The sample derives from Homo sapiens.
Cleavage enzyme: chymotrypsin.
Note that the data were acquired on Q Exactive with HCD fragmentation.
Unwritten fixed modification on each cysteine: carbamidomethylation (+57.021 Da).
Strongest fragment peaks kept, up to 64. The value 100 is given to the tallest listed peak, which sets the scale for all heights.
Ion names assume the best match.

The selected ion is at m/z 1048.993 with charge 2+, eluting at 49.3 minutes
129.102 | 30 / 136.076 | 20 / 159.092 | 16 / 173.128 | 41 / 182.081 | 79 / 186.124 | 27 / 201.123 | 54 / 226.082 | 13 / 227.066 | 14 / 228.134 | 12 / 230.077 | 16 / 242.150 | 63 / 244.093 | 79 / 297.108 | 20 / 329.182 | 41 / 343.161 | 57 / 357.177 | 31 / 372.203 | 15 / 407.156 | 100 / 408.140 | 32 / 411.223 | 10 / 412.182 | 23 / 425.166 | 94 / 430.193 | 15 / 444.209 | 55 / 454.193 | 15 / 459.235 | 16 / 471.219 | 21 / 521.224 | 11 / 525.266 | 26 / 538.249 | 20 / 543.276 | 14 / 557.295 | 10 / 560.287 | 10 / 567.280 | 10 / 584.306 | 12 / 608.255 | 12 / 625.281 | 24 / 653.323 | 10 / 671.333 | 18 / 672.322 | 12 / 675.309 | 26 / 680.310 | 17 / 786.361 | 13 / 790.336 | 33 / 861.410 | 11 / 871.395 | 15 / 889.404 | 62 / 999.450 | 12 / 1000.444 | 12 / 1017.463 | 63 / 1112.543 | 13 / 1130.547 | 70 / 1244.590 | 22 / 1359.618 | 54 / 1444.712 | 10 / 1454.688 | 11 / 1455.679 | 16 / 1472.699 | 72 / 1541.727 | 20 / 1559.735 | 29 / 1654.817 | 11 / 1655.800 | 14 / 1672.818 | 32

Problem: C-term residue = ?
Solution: It is tyrosine (Y).

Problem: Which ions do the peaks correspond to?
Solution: y(1) +Y (182.081); y(2) +D (297.108); y(3) +Q (425.166); y(4) +L (538.249); y(5) +S (625.281); b(2) +GK (186.124); b(3) +W (372.203); b(4) +S (459.235); b(5) +T (560.287); b(6) +D (675.309); b(7) +D (790.336); b(8) +V (889.404); b(9) +Q (1017.463); b(10) +I (1130.547); b(11) +N (1244.590); b(12) +D (1359.618); b(12)^2+ (680.310); b(13) +I (1472.699); b(14) +S (1559.735); b(15) +L (1672.818); y(3)-H2O (407.156); y(3)-NH3 (408.140); y(4)-NH3 (521.224); y(5)-NH3 (608.255); b(8)-H2O (871.395); b(9)-H2O (999.450); b(9)-NH3 (1000.444); b(10)-H2O (1112.543); b(13)-H2O (1454.688); b(13)-NH3 (1455.679); b(14)-H2O (1541.727); b(15)-H2O (1654.817); b(15)-NH3 (1655.800); a(8) (861.410); a(13) (1444.712); internal-IS-CO (173.128); internal-IS (201.123); internal-VQ (228.134); internal-ND (230.077); internal-QI (242.150); internal-QD (244.093); internal-SLQ (329.182); internal-DVQ (343.161); internal-LQD (357.177); internal-NDIS (430.193); internal-SLQD (444.209); internal-QIND (471.219); imm(Y) (136.076); imm(W) (159.092)

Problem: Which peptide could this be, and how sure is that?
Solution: GKWSTDDVQINDISLQDY
Confidence in the match: confident, 99%

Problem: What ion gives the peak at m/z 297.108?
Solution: You are looking at y(2) at m/z 297.108, which corresponds to the last 2 residues (DY), charge 1+.

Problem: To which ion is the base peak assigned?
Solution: The signal at m/z 407.156 is annotated y(3)-H2O: the last 3 residues (QDY), charge 1+ after loss of water.